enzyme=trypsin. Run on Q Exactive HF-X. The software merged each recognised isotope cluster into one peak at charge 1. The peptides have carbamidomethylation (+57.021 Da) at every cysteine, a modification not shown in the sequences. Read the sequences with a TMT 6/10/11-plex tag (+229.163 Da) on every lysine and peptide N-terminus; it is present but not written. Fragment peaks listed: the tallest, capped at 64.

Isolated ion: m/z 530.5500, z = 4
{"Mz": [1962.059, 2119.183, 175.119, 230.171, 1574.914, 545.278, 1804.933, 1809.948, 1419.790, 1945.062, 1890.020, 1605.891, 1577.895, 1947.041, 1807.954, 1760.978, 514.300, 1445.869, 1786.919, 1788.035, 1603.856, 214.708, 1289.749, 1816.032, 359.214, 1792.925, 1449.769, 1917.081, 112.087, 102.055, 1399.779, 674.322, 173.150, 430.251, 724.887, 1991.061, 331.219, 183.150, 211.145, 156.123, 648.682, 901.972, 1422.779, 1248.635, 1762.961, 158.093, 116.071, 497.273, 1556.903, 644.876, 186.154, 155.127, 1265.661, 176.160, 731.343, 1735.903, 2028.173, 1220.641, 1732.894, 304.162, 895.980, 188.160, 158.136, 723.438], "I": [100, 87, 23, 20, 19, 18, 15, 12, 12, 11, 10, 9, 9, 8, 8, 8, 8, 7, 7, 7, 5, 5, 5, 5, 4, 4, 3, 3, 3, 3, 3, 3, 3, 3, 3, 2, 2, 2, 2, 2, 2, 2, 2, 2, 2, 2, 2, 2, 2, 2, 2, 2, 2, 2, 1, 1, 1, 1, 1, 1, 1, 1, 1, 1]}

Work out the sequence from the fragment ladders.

The neutral mass is 2118.171 Da for the 4+ precursor at m/z 530.5500.

y series, read from the C-terminus, beginning at water plus a proton (19.018):
y1 175.119: +156.101 = R
y2 304.162: +129.043 = E
y4 514.300: +210.138 = a gap consistent with L/I + P
y 1445.869: +931.569 = a gap, left open
y 1574.914: +129.045 = E
y 1760.978: +186.064 = a gap consistent with W, or A + D, or E + G
MH+ minus the last y ion: 358.20 = E with the terminal +229.16

From the N-terminus, the b series, with one proton (1.007) as its origin:
b1 359.214: +358.207 = E with the terminal +229.16
b2 430.251: +71.037 = A
b3 545.278: +115.027 = D
b4 674.322: +129.044 = E
b5 731.343: +57.021 = G
b7 1248.635: +517.292 = a gap consistent with C(+57.02) + K(+229.16)
b8 1605.891: +357.256 = K(+229.16)
b10 1816.032: +210.141 = a gap consistent with L/I + P
b11 1945.062: +129.030 = E
Gap from the last b ion to MH+ - H2O: 156.11 = R

Reading, N- to C-terminus: EADEG[gap 517.292]K[gap 210.141]ER (unresolved stretches are given as masses).

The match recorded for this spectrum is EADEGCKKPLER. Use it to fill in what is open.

The gap of 517.292 is C[+57.0215]K[+229.1629], calculated 517.289.
The gap of 210.141 is PL, calculated 210.137.
Its calculated mass is 2118.171 Da, and the precursor gives 2118.171.

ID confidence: 0.99
Fragment assignments:
y1: 175.119
y2: 304.162
y4: 514.300
y8: 1445.869
y8++: 723.438
y9: 1574.914
y11: 1760.978
b1: 359.214
b2: 430.251
b3: 545.278
b4: 674.322
b5: 731.343
b7: 1248.635
b8: 1605.891
b10: 1816.032
b11: 1945.062
y1-NH3: 158.093
y4-NH3: 497.273
y9-H2O: 1556.903
a1: 331.219
a7: 1220.641
a8: 1577.895
a10: 1788.035
a11: 1917.081
precursor: 2119.183
imm E: 102.055
imm R-NH3: 112.087
cleaved tag: 230.171